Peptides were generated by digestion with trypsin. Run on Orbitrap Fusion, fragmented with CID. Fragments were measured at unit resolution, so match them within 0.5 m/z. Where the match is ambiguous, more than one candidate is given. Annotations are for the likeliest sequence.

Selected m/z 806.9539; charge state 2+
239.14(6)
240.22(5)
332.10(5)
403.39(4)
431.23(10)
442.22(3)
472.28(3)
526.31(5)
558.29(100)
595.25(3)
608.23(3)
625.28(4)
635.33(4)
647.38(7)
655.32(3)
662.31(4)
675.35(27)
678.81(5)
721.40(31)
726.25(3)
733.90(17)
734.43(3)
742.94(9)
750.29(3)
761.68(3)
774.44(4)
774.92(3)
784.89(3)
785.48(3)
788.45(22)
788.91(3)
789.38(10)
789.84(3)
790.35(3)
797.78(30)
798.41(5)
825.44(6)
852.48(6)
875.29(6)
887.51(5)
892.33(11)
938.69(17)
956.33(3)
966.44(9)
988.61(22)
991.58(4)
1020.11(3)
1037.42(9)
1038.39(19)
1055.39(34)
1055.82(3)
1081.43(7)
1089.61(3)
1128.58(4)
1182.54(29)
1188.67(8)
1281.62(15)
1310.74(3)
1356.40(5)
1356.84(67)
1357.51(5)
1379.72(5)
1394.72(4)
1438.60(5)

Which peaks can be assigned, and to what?
675.35 → y7
788.45 → y8
887.51 → y9
988.61 → y10
1188.67 → y12
1356.84 → y14
742.94 → y15^2
526.31 → b5
625.28 → b6
825.44 → b8
938.69 → b9
1310.74 → b13
239.14 → b2-H2O
733.90 → b15^2 or y15-H2O^2
797.78 → parent-H2O^2

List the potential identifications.
  KQPATVTVIPSGMVGK [99%]

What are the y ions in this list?
y7, y8, y9, y10, y12, y14 and y15.

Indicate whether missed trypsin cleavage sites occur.
1; cleavage was missed after K1.

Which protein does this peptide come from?
Uncharacterized protein (AB1Y20_018236, A0AB34JP17), residues 43 to 58.

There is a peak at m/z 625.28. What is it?
m/z 625.28, ion b6, the first 6 residues (KQPATV), charge 1+.